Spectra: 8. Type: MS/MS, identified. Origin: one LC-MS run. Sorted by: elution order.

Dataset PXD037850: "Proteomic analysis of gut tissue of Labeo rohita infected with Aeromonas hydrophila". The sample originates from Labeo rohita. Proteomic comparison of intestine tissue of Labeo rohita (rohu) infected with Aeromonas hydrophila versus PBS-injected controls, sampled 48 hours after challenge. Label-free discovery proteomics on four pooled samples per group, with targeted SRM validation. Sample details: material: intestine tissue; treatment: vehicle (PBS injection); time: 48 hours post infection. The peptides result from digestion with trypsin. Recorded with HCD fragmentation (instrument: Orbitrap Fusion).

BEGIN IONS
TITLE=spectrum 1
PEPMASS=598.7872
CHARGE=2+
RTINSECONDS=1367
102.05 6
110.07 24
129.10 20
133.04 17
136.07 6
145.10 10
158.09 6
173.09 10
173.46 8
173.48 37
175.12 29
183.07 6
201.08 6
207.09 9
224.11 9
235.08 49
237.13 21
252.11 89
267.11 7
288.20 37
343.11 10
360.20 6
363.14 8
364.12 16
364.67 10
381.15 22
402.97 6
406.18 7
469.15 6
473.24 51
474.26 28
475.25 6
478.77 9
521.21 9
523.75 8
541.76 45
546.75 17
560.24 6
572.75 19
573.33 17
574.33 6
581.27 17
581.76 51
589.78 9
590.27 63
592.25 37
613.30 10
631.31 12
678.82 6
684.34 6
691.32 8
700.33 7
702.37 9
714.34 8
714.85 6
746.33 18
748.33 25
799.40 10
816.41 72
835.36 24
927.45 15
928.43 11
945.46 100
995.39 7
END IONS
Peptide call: NHENEVGELR
Assignment confidence: very high, 99%
Bond coverage: 7 of 9 | From protein: Type I cytoskeletal 18-like protein (ROHU_011715, A0A498L6M3) | Protein's organism: Labeo rohita
Assigned peaks:
102.05 immonium E
110.07 immonium H
158.09 y1-NH3
175.12 y1
224.11 a2
235.08 b2-NH3
252.11 b2
267.11 internal HE
288.20 y2
363.14 b3-H2O
364.12 b3-NH3
381.15 b3
541.76 y9++
573.33 y5
589.78 p-H2O++
590.27 p-NH3++
702.37 y6
799.40 y7-NH3
816.41 y7
927.45 y8-H2O
928.43 y8-NH3
945.46 y8

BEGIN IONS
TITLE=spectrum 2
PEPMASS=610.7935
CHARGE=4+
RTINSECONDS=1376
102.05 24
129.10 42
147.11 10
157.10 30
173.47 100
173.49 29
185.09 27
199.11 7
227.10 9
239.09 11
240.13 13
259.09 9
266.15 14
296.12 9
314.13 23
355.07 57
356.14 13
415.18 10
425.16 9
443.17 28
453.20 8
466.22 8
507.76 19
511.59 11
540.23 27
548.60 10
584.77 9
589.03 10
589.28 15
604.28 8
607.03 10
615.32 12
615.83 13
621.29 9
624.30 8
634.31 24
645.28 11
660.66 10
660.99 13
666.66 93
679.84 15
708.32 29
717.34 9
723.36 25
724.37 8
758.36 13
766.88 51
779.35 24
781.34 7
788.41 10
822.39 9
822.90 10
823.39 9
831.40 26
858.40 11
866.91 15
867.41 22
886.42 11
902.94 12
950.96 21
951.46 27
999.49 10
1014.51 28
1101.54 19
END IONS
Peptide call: SPEEPPAAESSEKSPEQEQQKK
Assignment confidence: very high, 98%
Bond coverage: 15 of 21
Assigned peaks:
102.05 immonium E
129.10 y1-H2O
147.11 y1
157.10 a2
185.09 b2
199.11 internal PE-CO
227.10 internal PE
240.13 internal PAA
259.09 internal EE
266.15 internal PPA
296.12 b3-H2O
314.13 b3
356.14 internal PEE
415.18 a4
425.16 b4-H2O
443.17 b4
453.20 internal PEEP
466.22 internal PPAAE
507.76 y8++
511.59 y13+++
540.23 b5
589.03 y21++++
589.28 y21++++ iso1
615.32 y10++
621.29 internal PEEPPA
634.31 y17+++
666.66 y18+++
679.84 y11++
708.32 b7
723.36 y12++
758.36 y13-NH3++
766.88 y13++
779.35 b8
788.41 y6
822.39 y14-H2O++
831.40 y14++
858.40 y15-NH3++
866.91 y15++
867.41 y15++ iso1
950.96 y17++
951.46 y17++ iso1
999.49 y18++
1014.51 y8
1101.54 y9

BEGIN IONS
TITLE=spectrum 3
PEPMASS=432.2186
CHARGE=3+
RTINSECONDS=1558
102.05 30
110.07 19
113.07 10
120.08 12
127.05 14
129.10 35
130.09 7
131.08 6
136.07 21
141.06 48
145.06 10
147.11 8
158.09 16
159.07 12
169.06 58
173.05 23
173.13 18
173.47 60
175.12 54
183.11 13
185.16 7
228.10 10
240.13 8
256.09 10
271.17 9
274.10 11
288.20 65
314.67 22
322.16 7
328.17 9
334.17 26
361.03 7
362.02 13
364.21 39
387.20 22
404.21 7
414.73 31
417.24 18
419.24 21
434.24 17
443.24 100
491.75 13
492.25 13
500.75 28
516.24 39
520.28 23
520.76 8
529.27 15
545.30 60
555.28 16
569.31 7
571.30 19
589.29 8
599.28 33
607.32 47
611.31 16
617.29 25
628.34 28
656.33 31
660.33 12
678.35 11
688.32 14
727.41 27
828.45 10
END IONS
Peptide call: RTEETASTMIR
Assignment confidence: very high, 99%
Bond coverage: 8 of 10 | From protein: Alanine--tRNA ligase (AARS, A0A498MDH5) | Protein's organism: Labeo rohita
Assigned peaks:
102.05 immonium E
158.09 y1-NH3
175.12 y1
271.17 y2-NH3
288.20 y2
387.20 b3
419.24 y3
516.24 b4
520.28 y4
589.29 a5
599.28 b5-H2O
607.32 y5
617.29 b5
660.33 a6
678.35 y6
688.32 b6

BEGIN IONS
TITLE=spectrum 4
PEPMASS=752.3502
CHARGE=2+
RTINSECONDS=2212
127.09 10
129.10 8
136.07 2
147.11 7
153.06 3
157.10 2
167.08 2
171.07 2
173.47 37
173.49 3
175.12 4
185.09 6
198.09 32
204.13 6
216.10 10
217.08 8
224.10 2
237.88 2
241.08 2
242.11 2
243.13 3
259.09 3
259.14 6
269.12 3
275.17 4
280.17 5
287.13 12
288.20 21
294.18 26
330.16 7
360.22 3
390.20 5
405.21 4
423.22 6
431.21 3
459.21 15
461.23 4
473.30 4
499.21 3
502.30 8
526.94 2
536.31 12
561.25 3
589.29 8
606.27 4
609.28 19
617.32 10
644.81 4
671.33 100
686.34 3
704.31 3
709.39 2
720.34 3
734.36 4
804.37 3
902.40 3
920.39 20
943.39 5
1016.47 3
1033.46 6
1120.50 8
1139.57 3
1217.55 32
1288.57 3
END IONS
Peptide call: GSAAPSISEDGAADAGK
Assignment confidence: very high, 99%
Bond coverage: 13 of 16 | From protein: Large neutral amino acids transporter small subunit 2 (ROHU_024122, A0A498MP10) | Protein's organism: Labeo rohita
Assigned peaks:
129.10 y1-H2O
147.11 y1
157.10 internal PS-CO
167.08 internal PS-H2O
185.09 internal PS
198.09 b3-H2O
204.13 y2
216.10 b3
217.08 internal SE
259.14 a4
269.12 b4-H2O
275.17 y3
287.13 b4
330.16 internal ISE
390.20 y4
461.23 y5
589.29 y7
609.28 y13++
671.33 b8
704.31 y8
920.39 y10
1033.46 y11
1120.50 y12
1217.55 y13

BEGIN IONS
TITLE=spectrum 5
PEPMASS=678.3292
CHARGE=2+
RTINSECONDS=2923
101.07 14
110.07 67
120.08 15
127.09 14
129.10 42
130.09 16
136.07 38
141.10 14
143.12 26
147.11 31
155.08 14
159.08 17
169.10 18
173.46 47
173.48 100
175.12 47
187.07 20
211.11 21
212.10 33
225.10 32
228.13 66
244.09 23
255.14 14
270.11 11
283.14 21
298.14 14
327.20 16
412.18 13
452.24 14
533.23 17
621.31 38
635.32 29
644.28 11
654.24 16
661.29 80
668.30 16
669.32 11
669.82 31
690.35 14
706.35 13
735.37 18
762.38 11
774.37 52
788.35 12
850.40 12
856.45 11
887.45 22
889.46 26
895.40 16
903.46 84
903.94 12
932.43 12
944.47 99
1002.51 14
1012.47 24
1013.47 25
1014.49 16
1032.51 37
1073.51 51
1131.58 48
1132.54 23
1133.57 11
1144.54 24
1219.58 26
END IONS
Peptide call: GGPAEGLLQENDR
Assignment confidence: very high, 99%
Bond coverage: 9 of 12
Assigned peaks:
101.07 immonium Q
175.12 y1
212.10 b3
255.14 a4
283.14 b4
298.14 internal PAE
412.18 b5
533.23 y4
621.31 y11++
661.29 y5
669.32 p-H2O++
669.82 p-NH3++
774.37 y6
887.45 y7
944.47 y8
1073.51 y9
1144.54 y10

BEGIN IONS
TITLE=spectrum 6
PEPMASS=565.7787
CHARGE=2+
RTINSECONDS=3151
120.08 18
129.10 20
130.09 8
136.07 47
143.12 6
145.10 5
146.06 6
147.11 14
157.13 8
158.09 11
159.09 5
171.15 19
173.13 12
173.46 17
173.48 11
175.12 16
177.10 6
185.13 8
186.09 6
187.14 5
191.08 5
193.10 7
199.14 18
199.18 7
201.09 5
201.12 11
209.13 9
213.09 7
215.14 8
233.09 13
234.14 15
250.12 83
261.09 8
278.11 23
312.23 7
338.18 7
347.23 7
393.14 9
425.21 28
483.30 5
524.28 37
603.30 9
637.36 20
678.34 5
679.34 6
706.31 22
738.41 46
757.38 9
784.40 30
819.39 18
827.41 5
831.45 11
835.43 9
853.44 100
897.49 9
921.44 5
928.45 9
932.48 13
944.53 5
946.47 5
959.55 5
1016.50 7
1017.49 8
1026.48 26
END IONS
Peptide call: NYDTLVSYR
Assignment confidence: very high, 99%
Bond coverage: 8 of 8
Assigned peaks:
136.07 immonium Y
158.09 y1-NH3
175.12 y1
187.14 internal TL-CO
215.14 internal TL
250.12 a2
261.09 b2-NH3
278.11 b2
338.18 y2
393.14 b3
425.21 y3
524.28 y4
637.36 y5
738.41 y6
835.43 y7-H2O
853.44 y7
1016.50 y8

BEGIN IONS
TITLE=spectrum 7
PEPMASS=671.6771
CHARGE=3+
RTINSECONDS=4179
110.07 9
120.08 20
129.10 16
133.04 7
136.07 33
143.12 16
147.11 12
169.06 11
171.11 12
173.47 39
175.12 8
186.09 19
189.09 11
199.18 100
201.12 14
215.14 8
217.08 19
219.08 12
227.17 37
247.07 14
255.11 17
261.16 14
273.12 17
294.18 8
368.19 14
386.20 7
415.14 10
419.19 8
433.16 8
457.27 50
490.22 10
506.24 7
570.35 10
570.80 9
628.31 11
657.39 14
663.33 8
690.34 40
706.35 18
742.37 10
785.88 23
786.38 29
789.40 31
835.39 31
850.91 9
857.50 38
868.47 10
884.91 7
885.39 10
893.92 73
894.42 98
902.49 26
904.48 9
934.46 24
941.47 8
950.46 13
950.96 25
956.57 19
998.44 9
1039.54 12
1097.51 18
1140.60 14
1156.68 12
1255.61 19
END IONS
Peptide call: ILSESEVDTHLVSLAERD
Assignment confidence: very high, 99%
Bond coverage: 12 of 17 | From protein: Proteasome subunit alpha type (H4Q32_014560, A0ABQ8LQ89) | Protein's organism: Labeo rohita
Assigned peaks:
110.07 immonium H
199.18 a2
227.17 b2
273.12 y2-NH3
386.20 y7-H2O++
419.19 y3
490.22 y4
570.80 y10++
628.31 y11++
690.34 y6
742.37 y13++
785.88 y14++
786.38 y14++ iso1
789.40 y7
884.91 y16-H2O++
893.92 y16++
894.42 y16++ iso1
902.49 y8
950.46 y17++
950.96 y17++ iso1
1039.54 y9
1140.60 y10
1255.61 y11

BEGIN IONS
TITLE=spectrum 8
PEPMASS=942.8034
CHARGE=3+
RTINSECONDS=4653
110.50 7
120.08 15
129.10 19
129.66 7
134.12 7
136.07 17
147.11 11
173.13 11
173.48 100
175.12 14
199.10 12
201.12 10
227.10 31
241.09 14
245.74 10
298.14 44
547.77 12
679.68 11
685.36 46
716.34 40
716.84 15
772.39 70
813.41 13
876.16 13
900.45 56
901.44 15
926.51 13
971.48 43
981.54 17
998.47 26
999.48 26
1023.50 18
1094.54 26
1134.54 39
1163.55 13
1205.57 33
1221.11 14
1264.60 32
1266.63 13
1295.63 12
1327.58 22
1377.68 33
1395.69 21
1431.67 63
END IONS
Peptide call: SLIDSLHEQASTLPEAYAQSPQVEGR
Assignment confidence: high, 90%
Bond coverage: 11 of 25
Assigned peaks:
136.07 immonium Y
173.13 a2
175.12 y1
199.10 internal PE-CO
201.12 b2
227.10 internal PE
298.14 internal PEA
547.77 b10++
685.36 y6
716.34 y13++
772.39 y7
900.45 y8
971.48 y9
1023.50 b9
1094.54 b10
1134.54 y10
1163.55 b11-H2O
1205.57 y11
1264.60 b12-H2O
1377.68 b13-H2O
1395.69 b13
1431.67 y13